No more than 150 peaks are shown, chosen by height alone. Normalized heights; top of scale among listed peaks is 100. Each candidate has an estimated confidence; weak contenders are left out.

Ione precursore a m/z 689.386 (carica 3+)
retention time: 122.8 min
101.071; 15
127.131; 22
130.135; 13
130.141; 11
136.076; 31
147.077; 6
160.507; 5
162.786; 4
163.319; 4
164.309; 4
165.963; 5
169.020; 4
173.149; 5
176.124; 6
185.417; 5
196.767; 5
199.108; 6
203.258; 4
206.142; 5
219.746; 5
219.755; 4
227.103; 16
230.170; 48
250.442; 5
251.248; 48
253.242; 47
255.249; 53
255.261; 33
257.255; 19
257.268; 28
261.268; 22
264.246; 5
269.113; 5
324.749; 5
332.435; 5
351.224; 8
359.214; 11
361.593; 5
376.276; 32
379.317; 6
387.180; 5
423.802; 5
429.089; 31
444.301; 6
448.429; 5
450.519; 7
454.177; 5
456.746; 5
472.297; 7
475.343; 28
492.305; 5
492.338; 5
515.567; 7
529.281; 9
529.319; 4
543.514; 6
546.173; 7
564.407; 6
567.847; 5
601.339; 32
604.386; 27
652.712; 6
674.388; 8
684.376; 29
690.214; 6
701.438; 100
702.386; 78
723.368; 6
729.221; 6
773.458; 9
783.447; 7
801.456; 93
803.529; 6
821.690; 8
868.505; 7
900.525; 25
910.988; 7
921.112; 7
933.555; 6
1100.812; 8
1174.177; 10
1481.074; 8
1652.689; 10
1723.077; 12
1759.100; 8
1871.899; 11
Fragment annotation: 376.276 y1 +K[+229.1629], 475.343 y2 +V, 604.386 y3 +E, 701.438 y4 +P, 351.224 y4^2+, 359.214 b1 +[+229.1629]-E, 472.297 b2 +L, 601.339 b3 +E, 702.386 b4 +T, 801.456 b5 +V, 900.525 b6 +V, 684.376 b4-18, 783.447 b5-18, 444.301 a2, 674.388 a4, 773.458 a5, 199.108 int(PE-28), 227.103 int(PE), 101.071 Q immonium, 136.076 Y immonium, 230.170 tag ion, 127.131 reporter, 130.135 reporter, 130.141 reporter
Proposed sequence: [+229.1629]-ELETVVSSQYPEVK[+229.1629], confident
Modified residues: a TMT 6/10/11-plex tag on the N-terminus and a TMT 6/10/11-plex tag on K14
Formula: C87[13C]8H154N18[15N]2O30
Theoretical neutral mass: 2065.1349 Da
Residues the ladder does not order: S7-Y10

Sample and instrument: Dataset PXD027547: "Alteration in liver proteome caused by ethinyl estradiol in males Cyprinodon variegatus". organism=Cyprinodon variegatus. Conditions of this sample: run type: fraction series; material: liver; sex: male; TMT mix: 5 ethinyl estradiol 100 ng/L pools and 5 solvent control (DMSO) pools; time: 7 days exposure. Enzyme used for proteolysis: trypsin. Which instrument? LTQ Orbitrap Elite.